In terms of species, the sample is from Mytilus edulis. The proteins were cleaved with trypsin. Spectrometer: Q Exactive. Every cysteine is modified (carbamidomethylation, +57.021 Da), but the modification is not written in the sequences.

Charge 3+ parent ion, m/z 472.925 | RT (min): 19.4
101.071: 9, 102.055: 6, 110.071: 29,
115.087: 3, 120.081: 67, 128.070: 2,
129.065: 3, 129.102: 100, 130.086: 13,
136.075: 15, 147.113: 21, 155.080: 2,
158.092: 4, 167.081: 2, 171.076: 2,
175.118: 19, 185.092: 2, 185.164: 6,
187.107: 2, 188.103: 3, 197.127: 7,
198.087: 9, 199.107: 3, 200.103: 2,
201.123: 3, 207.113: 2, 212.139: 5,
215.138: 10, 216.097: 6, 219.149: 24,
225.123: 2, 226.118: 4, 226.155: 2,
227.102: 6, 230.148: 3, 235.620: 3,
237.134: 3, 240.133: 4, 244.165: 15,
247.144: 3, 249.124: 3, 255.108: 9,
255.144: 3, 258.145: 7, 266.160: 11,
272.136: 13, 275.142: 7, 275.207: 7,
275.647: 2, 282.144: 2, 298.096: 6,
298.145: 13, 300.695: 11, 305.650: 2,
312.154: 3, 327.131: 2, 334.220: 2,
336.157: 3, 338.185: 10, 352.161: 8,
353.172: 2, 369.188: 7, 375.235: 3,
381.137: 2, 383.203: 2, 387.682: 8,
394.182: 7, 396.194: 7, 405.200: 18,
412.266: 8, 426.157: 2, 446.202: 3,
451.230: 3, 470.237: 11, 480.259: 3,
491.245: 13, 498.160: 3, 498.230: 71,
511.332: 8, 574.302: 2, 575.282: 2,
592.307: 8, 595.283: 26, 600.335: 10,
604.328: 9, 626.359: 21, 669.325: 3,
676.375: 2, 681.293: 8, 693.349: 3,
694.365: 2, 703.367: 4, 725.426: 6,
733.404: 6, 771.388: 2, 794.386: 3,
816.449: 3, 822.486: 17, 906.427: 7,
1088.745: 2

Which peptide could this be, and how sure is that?
#1 DRPEPPVDVHKK (secure)

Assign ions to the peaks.
Imm-E = 102.055, Imm-H = 110.071, y1-H2O = 129.102, y1-NH3 = 130.086, y1 = 147.113, b2-NH3 = 255.108, b2 = 272.136, y2 = 275.207, b5(2+) = 298.145, int. PVD = 312.154, b3-NH3 = 352.161, b3 = 369.188, int. RPE = 383.203, y3 = 412.266, int. VDVH = 451.230, a4 = 470.237, int. RPEP = 480.259, b4 = 498.230, y4 = 511.332, b5 = 595.283, y5 = 626.359, int. PVDVHK = 676.375, y6 = 725.426, y7 = 822.486, b8 = 906.427

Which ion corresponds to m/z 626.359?
It is y5 at m/z 626.359: the last 5 residues (DVHKK), charge 1+.

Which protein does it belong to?
NRCAM (MEDL_4160, A0A8S3Q1P9), residues 615 to 626; number of other genes with the same peptide: 1.

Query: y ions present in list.
y1, y2, y3, y4, y5, y6 and y7.

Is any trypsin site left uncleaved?
1 missed: after K11.